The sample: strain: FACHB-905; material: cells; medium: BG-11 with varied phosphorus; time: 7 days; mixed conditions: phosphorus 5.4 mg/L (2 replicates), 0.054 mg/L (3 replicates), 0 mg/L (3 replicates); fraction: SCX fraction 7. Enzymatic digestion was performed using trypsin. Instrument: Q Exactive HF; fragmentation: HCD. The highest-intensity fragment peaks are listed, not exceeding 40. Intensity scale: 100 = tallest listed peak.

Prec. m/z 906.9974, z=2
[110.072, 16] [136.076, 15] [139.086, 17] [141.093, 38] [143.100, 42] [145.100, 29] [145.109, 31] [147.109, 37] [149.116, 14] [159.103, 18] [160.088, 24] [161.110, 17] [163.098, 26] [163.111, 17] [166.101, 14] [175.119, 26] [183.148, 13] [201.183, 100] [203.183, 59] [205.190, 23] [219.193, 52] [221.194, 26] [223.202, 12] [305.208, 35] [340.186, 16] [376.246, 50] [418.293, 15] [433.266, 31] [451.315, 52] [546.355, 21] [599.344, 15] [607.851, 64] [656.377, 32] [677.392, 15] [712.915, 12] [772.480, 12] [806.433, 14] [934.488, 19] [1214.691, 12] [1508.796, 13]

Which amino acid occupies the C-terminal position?
K, that is, lysine.

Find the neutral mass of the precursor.
It comes to 1811.980 Da, via (m/z − 1.00728) × 2.

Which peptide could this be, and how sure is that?
#1 [iTRAQ8plex]-AGLMEQLEGEK[iTRAQ8plex] (almost certain)

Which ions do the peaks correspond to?
* 451.32 = y1
* 376.25 = b1
* 305.21 = intact tag
* 433.27 = b2
* 546.36 = b3
* 934.49 = b6
* 677.39 = b4
* 806.43 = b5